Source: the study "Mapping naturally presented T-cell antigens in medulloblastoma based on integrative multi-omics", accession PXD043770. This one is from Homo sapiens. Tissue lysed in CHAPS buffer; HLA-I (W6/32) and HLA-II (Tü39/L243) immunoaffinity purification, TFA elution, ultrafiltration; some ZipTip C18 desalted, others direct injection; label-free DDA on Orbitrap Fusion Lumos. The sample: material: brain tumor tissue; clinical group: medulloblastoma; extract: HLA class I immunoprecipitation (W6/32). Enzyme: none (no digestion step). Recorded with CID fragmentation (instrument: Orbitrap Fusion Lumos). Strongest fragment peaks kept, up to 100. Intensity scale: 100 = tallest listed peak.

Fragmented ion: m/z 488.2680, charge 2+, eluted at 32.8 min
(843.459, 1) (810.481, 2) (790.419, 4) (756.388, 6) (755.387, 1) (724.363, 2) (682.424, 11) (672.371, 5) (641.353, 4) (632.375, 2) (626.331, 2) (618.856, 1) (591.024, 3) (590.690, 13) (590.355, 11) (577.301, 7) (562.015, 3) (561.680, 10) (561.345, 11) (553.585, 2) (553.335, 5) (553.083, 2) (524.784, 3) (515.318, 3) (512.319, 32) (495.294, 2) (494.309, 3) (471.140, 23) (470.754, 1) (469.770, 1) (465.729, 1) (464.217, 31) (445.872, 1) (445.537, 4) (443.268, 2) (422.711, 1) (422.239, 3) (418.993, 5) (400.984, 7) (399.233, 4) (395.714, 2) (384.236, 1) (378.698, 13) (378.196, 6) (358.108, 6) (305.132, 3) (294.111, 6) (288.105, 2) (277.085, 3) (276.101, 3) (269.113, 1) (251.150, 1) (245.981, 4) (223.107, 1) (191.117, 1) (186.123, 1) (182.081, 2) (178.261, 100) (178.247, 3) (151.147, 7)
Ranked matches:
- GKNVIGLQM[Oxidation]: very high
Precursor error: -0.5 ppm | Bond coverage: 5 of 8 | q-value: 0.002 | Source protein: Transgelin-2 (TAGLN2, P37802) | Residues: 170-178 | Organism: Homo sapiens
Fragment annotation: 186.123 -> b2+, 191.117 -> b4-H2O++, 276.101 -> y2-H2O+, 277.085 -> y2-NH3+, 294.111 -> y2+, 399.233 -> b4+, 464.217 -> y4+, 494.309 -> b5-H2O+, 495.294 -> b5-NH3+, 512.319 -> b5+, 577.301 -> y5+, 682.424 -> b7+, 790.419 -> y7+, 810.481 -> b8+